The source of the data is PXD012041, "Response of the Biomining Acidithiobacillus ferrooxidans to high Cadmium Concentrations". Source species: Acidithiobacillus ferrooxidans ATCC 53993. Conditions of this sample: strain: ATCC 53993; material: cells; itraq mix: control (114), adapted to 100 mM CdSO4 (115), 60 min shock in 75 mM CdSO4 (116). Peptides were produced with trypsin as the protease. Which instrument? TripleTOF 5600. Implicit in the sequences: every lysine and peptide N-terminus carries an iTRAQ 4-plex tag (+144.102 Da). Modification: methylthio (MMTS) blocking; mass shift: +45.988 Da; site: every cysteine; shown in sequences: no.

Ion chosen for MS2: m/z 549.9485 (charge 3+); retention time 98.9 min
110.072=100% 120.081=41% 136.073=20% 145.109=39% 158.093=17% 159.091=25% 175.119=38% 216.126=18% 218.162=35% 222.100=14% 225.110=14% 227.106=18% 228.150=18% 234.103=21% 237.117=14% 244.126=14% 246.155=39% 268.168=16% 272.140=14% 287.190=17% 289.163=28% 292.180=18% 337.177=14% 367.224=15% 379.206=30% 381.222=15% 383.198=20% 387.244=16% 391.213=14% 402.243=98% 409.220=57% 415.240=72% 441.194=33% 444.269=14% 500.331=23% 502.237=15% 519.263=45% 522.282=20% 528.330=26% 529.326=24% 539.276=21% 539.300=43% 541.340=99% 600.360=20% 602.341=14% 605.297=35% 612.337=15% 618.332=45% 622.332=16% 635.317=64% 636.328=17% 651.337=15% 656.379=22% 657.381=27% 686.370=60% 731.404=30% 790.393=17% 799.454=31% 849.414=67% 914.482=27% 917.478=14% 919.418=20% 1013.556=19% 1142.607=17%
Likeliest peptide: TYPEVDLFHGGIR 99%
Mods: only the fixed ones; Chemical formula: C73[13C]3H114N19[15N]O21; Calculated mass: 1646.8538 Da; Precursor error: -18.3 ppm; Share of listed intensity explained: 46%; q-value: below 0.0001; From protein: Glycosyltransferase family 2 protein (DN052_00205, A0A2W1KGH6); Location: 118-130; Order not fixed by the main ion series: G10-I12
Peak identities: 110.072 [imm H]; 120.081 [imm F]; 145.109 [tag ion]; 158.093 [y1-NH3]; 175.119 [y1]; 218.162 [a1]; 246.155 [b1]; 381.222 [a2]; 391.213 [b2-H2O]; 402.243 [y4]; 409.220 [b2]; 441.194 [int(PEVD)]; 522.282 [y5-NH3]; 539.300 [y5]; 635.317 [b4]; 686.370 [y6]; 799.454 [y7]; 849.414 [b6]; 914.482 [y8]; 1013.556 [y9]; 1142.607 [y10]